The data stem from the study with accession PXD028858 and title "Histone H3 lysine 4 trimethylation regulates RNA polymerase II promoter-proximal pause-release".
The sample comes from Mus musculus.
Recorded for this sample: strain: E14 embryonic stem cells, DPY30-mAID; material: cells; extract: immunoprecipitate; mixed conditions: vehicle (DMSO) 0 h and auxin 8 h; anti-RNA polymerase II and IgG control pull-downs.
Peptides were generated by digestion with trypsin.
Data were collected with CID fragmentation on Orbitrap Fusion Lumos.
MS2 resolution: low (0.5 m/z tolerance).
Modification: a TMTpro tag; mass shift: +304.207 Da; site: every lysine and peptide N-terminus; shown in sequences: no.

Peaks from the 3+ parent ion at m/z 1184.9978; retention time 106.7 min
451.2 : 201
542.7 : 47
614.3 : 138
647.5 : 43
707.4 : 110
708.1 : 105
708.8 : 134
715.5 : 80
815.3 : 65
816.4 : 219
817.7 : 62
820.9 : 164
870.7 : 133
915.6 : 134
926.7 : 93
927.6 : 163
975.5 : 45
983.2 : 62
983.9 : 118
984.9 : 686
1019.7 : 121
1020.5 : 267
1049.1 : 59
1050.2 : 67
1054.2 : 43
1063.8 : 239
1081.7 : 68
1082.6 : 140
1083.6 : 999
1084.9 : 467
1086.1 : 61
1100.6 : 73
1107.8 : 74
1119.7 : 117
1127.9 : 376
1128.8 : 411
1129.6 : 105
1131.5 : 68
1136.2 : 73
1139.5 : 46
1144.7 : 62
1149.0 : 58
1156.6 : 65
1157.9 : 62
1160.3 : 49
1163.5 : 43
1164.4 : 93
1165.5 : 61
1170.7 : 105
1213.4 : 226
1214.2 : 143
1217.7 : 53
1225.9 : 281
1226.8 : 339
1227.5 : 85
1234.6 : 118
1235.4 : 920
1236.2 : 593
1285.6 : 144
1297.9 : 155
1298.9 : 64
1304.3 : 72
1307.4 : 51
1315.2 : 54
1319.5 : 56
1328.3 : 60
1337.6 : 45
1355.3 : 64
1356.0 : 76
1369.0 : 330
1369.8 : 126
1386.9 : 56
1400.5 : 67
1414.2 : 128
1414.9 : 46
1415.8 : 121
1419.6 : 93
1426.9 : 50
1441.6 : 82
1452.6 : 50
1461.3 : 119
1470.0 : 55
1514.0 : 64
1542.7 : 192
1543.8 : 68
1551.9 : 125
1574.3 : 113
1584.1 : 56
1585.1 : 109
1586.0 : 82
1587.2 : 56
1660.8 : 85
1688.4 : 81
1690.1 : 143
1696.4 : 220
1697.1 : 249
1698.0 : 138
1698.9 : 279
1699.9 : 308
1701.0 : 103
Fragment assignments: 451.2 [y1 +K]; 614.3 [y2 +Y]; 715.5 [y3 +T]; 816.4 [y4 +T]; 915.6 [y5 +V]; 1083.6 [y7 +PA]; 1297.9 [y9 +LT]; 1426.9 [y10 +E]; 1285.6 [y18²⁺]; 1574.3 [y23²⁺]; 1415.8 [b7]; 927.6 [b11²⁺]; 984.9 [b12²⁺ +D]; 1020.5 [b13²⁺ +A]; 1128.8 [b15²⁺ +SE]; 1235.4 [b17²⁺ +LT]; 1369.0 [b20²⁺ +PAV]; 1419.6 [b21²⁺ +T]; 1551.9 [b23²⁺ +TY]; 1119.7 [b15-H2O²⁺]; 1226.8 [b17-H2O²⁺]; 1461.3 [b22-H2O²⁺]; 1298.9 [y9 isotope]
Best candidate: TFTVTEKPEVIDASELTPAVTTYK
Confidence in the match: 99%
Modifications: only the fixed ones; Molecular formula: C143[13C]21H265N29[15N]6O50; Mass error: -2.3 ppm; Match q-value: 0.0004; From protein: Immunoglobulin G-binding protein G (spg, P06654); Protein positions: 277-300; Residues whose order the peaks leave open: F2-E6, P8-I11, L16-T17, P18-A19